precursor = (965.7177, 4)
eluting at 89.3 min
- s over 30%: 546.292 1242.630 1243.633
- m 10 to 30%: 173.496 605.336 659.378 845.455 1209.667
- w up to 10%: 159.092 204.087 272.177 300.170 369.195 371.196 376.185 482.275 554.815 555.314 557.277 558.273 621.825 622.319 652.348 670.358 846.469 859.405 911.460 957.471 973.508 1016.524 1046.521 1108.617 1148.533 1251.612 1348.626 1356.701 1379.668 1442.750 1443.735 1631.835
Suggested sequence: KQQSHLSSIVTPEEQEFVNNNAQDYQWIGLNDK, fairly confident
Modifications: none
Chemical formula: C168H255N47O58
Calculated mass: 3858.8449 Da
Stretches of unproven order: K1-V10, P12-E14, Q15-E16, F17-A22, D24-Y25, G29-L30, N31-K33
Fragment matches:
ion	m/z
imm W	159.092
y3	376.185
y5	546.292
b10++	554.815
b10++ 13C	555.314
b11++	605.336
y6	659.378
y7	845.455
b16++	911.460
y8	973.508
b10	1108.617
y19++	1148.533
b11	1209.667
y10	1251.612
y11	1379.668

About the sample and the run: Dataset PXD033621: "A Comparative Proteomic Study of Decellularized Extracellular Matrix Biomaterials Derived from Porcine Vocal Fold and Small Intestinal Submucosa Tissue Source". The origin of the sample is Sus scrofa. Experimental condition: material: vocal fold; treatment: decellularized. Digestion: trypsin. MS instrument: Orbitrap Fusion.